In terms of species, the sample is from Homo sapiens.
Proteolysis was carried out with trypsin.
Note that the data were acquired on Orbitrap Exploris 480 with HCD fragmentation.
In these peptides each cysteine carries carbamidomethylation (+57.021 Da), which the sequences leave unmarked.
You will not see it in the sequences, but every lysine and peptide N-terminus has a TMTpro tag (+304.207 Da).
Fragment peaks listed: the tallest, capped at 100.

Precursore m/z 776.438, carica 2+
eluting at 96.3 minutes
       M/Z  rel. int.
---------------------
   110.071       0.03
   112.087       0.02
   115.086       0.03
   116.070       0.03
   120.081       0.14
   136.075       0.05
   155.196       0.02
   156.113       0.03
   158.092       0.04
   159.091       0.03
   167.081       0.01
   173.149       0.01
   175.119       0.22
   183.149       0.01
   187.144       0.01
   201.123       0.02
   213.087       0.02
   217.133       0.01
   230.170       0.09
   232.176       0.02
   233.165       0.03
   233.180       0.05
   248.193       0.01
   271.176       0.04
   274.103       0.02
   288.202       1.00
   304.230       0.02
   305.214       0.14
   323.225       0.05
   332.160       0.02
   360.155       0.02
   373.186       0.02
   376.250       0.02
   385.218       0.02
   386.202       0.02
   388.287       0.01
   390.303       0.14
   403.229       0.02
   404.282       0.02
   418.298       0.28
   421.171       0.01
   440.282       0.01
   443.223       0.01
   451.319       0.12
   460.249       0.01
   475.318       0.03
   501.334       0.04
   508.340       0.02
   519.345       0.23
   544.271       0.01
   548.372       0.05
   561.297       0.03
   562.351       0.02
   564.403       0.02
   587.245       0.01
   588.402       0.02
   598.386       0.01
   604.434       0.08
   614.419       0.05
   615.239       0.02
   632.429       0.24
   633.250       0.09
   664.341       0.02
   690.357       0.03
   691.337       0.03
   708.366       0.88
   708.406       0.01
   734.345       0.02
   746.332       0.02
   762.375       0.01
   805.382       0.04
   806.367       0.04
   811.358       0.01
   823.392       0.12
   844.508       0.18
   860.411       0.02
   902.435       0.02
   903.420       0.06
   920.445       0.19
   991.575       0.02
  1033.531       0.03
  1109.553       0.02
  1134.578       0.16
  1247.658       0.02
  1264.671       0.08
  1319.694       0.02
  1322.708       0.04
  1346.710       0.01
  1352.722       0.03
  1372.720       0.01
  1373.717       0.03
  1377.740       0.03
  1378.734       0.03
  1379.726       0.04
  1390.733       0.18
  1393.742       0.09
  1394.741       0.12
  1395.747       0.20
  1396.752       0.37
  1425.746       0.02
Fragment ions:
  175.119 y(1)
  288.202 y(2)
  403.229 y(3)
  460.249 y(4)
  561.297 y(5)
  708.366 y(6)
  823.392 y(7)
  920.445 y(8)
  1033.531 y(9)
  1134.578 y(10)
  418.298 b(1)
  519.345 b(2)
  632.429 b(3)
  844.508 b(5)
  991.575 b(6)
  1264.671 b(9)
  158.092 y(1)-NH3
  271.176 y(2)-NH3
  385.218 y(3)-H2O
  386.202 y(3)-NH3
  443.223 y(4)-NH3
  544.271 y(5)-NH3
  690.357 y(6)-H2O
  691.337 y(6)-NH3
  805.382 y(7)-H2O
  806.367 y(7)-NH3
  902.435 y(8)-H2O
  903.420 y(8)-NH3
  501.334 b(2)-H2O
  614.419 b(3)-H2O
  390.303 a(1)
  604.434 a(3)
  213.087 PD internal
  274.103 TGD internal
  360.155 PDF internal
  421.171 DFTG internal
  633.250 PDFTGD internal
  112.087 Imm-R-NH3
  120.081 Imm-F
  305.214 intact tag
What it could be:
1. ITLPDFTGDLR: 0.99
Modifications: only the fixed ones
Formula: C64[13C]7H115N15[15N]2O21
Backbone bonds with an ion: 10 of 10
Species: Homo sapiens
Residues the ladder does not order: none